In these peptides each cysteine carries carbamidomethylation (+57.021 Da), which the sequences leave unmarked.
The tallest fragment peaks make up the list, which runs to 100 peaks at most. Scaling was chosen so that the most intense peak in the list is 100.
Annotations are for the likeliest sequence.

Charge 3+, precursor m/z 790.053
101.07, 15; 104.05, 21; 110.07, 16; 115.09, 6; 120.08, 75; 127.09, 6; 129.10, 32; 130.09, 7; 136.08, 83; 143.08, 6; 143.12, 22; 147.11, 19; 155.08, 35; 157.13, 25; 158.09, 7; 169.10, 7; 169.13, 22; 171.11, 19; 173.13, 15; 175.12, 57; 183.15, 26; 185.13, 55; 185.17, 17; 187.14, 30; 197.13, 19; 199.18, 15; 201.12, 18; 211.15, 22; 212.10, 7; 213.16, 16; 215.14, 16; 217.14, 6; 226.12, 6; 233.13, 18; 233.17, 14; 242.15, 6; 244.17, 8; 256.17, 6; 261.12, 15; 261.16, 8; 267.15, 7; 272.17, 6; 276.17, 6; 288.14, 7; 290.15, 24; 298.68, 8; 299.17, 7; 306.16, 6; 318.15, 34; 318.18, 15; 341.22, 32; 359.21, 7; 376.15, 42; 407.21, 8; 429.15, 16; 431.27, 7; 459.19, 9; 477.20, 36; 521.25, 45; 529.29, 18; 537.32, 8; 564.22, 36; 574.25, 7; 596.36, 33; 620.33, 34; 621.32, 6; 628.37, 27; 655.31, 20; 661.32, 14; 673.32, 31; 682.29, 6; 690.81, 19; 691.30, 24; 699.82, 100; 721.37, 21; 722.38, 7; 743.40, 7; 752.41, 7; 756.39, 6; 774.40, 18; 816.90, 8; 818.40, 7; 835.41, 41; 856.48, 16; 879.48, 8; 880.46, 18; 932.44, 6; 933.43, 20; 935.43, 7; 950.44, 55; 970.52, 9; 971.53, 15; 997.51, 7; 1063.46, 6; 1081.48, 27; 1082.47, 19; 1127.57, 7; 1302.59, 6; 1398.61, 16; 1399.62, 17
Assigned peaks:
mz,ion
175.12,y1 +R
306.16,y2 +M
407.21,y3 +T
521.25,y4 +N
261.12,y4(2+)
620.33,y5 +V
721.37,y6 +T
835.41,y7 +N
950.44,y8 +N(deam)
1081.48,y9 +M
1398.61,y12 +PGY
699.82,y12(2+)
185.13,b2 +LA
774.40,b7
970.52,b9 +PV
158.09,y1-NH3
932.44,y8-H2O
933.43,y8-NH3
1063.46,y9-H2O
690.81,y12-H2O(2+)
691.30,y12-NH3(2+)
756.39,b7-H2O
157.13,a2
318.15,internal PGY
376.15,internal PYD
477.20,internal PYDT
564.22,internal PGYMN(deam)
574.25,internal PYDTP
673.32,internal PYDTPV
104.05,imm(M)
136.08,imm(Y)
1399.62,y12 isotope
Hits:
1. LALPYDTPVPGYMN(deam)NTVNTMR, 0.98
PTMs: deamidation on N14
Chemical formula: C104H162N26O33S2
Monoisotopic mass: 2367.1239 Da
Matched intensity: 49%
From protein: Glycogen phosphorylase, liver form (PYGL, P06737)
Residues: 223-243

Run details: Species: Homo sapiens. Sample details: method: Q Exactive, LC-MS/MS. Which fragmentation method? HCD.